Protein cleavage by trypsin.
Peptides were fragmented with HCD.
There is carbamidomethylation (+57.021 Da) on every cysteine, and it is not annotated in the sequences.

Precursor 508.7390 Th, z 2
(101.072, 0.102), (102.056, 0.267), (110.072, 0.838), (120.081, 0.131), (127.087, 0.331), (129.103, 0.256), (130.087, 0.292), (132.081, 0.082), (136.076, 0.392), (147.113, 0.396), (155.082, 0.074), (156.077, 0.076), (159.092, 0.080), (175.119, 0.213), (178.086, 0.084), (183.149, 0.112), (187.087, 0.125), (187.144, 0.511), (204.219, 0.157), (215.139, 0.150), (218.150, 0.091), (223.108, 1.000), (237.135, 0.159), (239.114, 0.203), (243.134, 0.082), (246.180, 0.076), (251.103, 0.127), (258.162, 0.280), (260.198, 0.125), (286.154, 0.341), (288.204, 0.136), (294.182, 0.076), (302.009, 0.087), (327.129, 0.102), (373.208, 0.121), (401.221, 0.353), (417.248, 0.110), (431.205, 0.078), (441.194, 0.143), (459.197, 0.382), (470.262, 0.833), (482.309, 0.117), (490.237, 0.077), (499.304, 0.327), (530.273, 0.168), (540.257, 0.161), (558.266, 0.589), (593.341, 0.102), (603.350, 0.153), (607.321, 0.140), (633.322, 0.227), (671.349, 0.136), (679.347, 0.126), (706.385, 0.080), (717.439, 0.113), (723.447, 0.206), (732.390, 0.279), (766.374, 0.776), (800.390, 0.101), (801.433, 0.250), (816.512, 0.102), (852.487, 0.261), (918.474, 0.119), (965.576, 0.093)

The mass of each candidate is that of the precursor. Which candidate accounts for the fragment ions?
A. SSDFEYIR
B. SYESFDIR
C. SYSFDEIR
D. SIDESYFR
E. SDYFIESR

C.

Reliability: 98%
Peak identities: 175.119 y1 | 288.204 y2 | 417.248 y3 | 679.347 y5 | 766.374 y6 | 251.103 b2 | 223.108 a2 | 102.056 Imm-E | 120.081 Imm-F | 136.076 Imm-Y
Probable co-eluting peptide: HTGYVIELQHVVK [z=3] - 147.113 y1 | 239.114 b2 | 246.180 y2 | 459.197 b4 | 482.309 y4 | 558.266 b5 | 671.349 b6 | 800.390 b7 | 965.576 y8